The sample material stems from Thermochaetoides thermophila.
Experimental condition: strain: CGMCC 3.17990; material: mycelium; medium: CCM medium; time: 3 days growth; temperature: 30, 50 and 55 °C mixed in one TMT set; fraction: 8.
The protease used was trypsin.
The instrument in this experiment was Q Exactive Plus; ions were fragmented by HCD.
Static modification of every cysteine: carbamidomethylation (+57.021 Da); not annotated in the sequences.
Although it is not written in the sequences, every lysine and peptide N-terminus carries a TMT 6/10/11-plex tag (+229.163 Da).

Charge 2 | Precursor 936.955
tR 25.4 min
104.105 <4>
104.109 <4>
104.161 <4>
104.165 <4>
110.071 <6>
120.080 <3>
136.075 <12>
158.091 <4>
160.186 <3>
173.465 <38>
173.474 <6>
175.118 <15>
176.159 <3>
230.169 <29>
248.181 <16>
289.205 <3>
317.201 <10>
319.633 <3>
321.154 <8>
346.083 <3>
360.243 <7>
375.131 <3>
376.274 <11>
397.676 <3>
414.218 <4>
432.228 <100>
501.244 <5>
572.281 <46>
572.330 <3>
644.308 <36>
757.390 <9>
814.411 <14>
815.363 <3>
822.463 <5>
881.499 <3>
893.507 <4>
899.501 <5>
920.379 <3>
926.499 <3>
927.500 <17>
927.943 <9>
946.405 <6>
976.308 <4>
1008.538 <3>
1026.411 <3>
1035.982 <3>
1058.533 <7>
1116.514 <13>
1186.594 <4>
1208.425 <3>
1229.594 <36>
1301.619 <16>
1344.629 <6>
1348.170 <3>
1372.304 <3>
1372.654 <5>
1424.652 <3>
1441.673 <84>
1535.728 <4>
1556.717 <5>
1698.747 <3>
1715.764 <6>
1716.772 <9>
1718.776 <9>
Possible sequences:
  SDPDLGIMQDAYYR (confidence 99%)
PTMs: only the fixed ones | Molecular formula: C79[13C]4H126N19[15N]O27S | Intensity explained: 73% | Bonds covered: 13 of 13 | Protein: Class E vacuolar protein-sorting machinery protein HSE1 (CTHT_0042300, G0SAH4) | Position in protein: 124-137 | Order not shown by the fragments: none
Ion assignments:
104.105 <4> ?
104.109 <4> ?
104.161 <4> ?
104.165 <4> ?
110.071 <6> ?
120.080 <3> ?
136.075 <12> immonium Y
158.091 <4> y1-NH3
160.186 <3> ?
173.465 <38> ?
173.474 <6> ?
175.118 <15> y1
176.159 <3> ?
230.169 <29> tag ion
248.181 <16> ?
289.205 <3> a1
317.201 <10> b1
319.633 <3> ?
321.154 <8> y2-NH3
346.083 <3> ?
360.243 <7> ?
375.131 <3> int(MQD)
376.274 <11> ?
397.676 <3> ?
414.218 <4> b2-H2O
432.228 <100> b2
501.244 <5> y3
572.281 <46> y4
572.330 <3> ?
644.308 <36> b4
757.390 <9> b5
814.411 <14> b6
815.363 <3> y6
822.463 <5> ?
881.499 <3> ?
893.507 <4> ?
899.501 <5> a7
920.379 <3> ?
926.499 <3> ?
927.500 <17> b7
927.943 <9> p-H2O^2
946.405 <6> y7
976.308 <4> ?
1008.538 <3> ?
1026.411 <3> ?
1035.982 <3> ?
1058.533 <7> b8
1116.514 <13> y9
1186.594 <4> b9
1208.425 <3> ?
1229.594 <36> y10
1301.619 <16> b10
1344.629 <6> y11
1348.170 <3> ?
1372.304 <3> ?
1372.654 <5> b11
1424.652 <3> y12-NH3
1441.673 <84> y12
1535.728 <4> b12
1556.717 <5> ?
1698.747 <3> ?
1715.764 <6> ?
1716.772 <9> ?
1718.776 <9> ?